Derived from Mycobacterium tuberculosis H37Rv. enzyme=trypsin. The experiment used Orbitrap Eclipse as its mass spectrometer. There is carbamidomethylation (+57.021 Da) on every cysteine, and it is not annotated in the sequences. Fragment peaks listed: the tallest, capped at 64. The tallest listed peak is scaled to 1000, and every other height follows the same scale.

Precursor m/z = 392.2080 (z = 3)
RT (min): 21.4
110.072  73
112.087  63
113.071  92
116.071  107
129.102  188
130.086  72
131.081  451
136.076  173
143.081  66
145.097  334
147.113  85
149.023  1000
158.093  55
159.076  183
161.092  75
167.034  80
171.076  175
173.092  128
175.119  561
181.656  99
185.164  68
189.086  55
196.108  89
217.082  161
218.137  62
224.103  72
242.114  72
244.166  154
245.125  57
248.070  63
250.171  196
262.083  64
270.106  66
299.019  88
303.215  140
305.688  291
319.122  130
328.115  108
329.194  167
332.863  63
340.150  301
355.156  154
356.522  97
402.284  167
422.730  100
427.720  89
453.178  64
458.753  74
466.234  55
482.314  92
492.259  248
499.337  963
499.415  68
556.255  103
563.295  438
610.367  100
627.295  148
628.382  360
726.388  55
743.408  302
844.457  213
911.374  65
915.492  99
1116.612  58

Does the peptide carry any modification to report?
Modifications to report: none.

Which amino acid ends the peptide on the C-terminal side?
Residue: arginine (R).

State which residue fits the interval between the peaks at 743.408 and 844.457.
The residue mass of threonine (T) is 101.048, which matches the gap of 101.049.

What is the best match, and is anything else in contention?
  ASTATDEPVKR, probability 0.99

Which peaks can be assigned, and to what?
Imm-R-NH3 = 112.087 | a2 = 131.081 | TA-CO internal = 145.097 | y1-NH3 = 158.093 | b2 = 159.076 | ST-CO internal = 161.092 | ST-H2O internal = 171.076 | TA internal = 173.092 | y1 = 175.119 | ST internal = 189.086 | TD internal = 217.082 | b3-H2O = 242.114 | y4++ = 250.171 | y2 = 303.215 | y5-H2O++ = 305.688 | y3 = 402.284 | y7++ = 422.730 | y4-NH3 = 482.314 | y4 = 499.337 | y5-H2O = 610.367 | y5 = 628.382 | y6 = 743.408 | y7 = 844.457 | y8 = 915.492

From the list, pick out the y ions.
y1, y2, y3, y4, y5, y6, y7 and y8.

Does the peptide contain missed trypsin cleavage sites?
Cleavage did not occur after K10; the total is 1.